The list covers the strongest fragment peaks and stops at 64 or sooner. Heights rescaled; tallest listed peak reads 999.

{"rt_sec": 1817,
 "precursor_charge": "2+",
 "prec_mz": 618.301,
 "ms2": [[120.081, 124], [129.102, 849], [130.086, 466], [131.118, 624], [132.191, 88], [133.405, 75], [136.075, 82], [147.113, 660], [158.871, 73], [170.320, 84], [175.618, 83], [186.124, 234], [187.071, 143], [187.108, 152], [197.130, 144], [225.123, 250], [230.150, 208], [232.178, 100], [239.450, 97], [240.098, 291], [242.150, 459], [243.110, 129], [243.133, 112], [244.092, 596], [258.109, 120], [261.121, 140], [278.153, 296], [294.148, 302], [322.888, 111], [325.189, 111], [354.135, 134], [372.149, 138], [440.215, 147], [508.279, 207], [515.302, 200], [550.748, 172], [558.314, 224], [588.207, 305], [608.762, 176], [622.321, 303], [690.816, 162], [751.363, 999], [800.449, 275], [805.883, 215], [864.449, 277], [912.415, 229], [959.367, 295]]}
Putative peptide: GGEQIENTLM[Oxidation]K
Confidence in the match: 99%
Modified residues: oxidation on M10
Cleavages seen: 7 of 10
Species: Plasmodium falciparum
Assigned peaks: 751.363 -> y6 | 129.102 -> y1-H2O | 147.113 -> y1 | 244.092 -> b3 | 130.086 -> y1-NH3 | 622.321 -> y5 | 294.148 -> y2 | 864.449 -> y7 | 800.449 -> y7-CH4SO | 230.150 -> y2-CH4SO | 508.279 -> y4 | 372.149 -> b4

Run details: The biological material was derived from Plasmodium falciparum 3D7. The study tests how inhibiting N-myristoyltransferase with IMP-1002 during schizogony affects protein myristoylation in synchronized blood-stage Plasmodium falciparum. Parasites were metabolically labelled with the myristic acid analogue YnMyr for 11 hours (34 to 45 hours post-invasion) in the presence of IMP-1002 or DMSO. Labelled proteins were click-tagged, enriched on neutravidin and quantified label-free, with 3 biological replicates each injected 3 times. Recorded for this sample: strain: 3D7; material: schizont-stage parasites (saponin-lysed infected erythrocytes); treatment: vehicle (DMSO); time: 11 hours labelling, 34 to 45 hours post-invasion; medium: RPMI 1640 with Albumax II; extract: YnMyr-labelled proteins, neutravidin enriched. Protease used: trypsin. MS/MS acquired on Q Exactive.